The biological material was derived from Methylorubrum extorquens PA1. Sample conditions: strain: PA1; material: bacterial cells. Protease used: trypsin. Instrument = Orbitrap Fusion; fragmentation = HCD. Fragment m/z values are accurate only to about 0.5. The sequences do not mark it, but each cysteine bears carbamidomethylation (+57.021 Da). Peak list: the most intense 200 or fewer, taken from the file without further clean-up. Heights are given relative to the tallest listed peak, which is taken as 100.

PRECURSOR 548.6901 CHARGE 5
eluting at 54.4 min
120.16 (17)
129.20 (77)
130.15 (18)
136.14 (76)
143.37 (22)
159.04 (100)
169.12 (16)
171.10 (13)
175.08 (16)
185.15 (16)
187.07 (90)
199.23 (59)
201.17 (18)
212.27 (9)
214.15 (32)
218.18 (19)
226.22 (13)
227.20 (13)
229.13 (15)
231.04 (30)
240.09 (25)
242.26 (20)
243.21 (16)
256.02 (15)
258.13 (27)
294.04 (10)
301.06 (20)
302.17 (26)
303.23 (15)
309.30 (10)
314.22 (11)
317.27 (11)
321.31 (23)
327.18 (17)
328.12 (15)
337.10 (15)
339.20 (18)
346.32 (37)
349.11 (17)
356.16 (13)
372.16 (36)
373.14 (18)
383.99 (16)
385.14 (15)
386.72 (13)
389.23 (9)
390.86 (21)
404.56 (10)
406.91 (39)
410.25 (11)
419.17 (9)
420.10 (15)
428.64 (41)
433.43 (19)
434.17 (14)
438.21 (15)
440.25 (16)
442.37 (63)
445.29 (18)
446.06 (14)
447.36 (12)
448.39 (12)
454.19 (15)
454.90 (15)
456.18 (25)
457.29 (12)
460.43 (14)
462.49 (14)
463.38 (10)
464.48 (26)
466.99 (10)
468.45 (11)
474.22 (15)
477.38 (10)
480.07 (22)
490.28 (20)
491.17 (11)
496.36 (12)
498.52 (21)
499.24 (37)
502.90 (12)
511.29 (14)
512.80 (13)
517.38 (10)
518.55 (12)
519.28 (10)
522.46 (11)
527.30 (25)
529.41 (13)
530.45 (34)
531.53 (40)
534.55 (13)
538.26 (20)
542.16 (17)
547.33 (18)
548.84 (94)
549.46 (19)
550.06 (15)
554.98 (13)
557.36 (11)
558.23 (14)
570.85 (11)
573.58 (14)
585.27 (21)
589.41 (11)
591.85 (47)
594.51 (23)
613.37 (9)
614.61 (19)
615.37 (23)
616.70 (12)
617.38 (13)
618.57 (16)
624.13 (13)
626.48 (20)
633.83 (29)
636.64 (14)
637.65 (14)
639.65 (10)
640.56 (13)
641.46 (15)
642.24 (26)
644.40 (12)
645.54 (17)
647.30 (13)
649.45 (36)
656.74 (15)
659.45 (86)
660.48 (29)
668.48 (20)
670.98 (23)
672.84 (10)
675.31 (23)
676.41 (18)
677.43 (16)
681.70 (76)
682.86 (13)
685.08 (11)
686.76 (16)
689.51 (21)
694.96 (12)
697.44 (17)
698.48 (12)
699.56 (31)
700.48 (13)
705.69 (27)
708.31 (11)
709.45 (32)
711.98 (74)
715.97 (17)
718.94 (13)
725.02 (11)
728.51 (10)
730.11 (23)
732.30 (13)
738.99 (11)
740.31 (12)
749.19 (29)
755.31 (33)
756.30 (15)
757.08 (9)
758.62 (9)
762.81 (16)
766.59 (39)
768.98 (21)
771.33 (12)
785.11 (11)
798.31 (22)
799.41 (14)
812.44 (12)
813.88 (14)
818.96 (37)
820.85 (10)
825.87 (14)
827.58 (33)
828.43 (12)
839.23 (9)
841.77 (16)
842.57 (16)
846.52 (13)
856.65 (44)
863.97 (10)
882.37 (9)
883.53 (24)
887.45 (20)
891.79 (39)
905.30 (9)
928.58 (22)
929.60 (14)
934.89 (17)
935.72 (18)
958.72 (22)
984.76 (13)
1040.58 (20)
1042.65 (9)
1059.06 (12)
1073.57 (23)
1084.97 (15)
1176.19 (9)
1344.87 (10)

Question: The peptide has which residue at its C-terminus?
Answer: K, lysine.

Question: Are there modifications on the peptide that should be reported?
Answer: No, nothing to report.

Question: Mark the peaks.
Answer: y2 +AK at 218.18, y3 +K at 346.32, y5 +AL at 530.45, y6 +E at 659.45, y8 +DI at 887.45, y9 +A at 958.72, y10 +D at 1073.57, y13 +ASL at 1344.87, y20^3 at 711.98, y23^3 +SAY at 818.96, b2 +VS at 187.07, b17^2 at 891.79, b19^2 +AD at 984.76, y1-18 at 129.20, a2 at 159.04, immonium Y at 136.14, y6 M+1 at 660.48

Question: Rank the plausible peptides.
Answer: VSVSAYPEKHPEAASLDADIEALKAK
Assignment confidence: near certain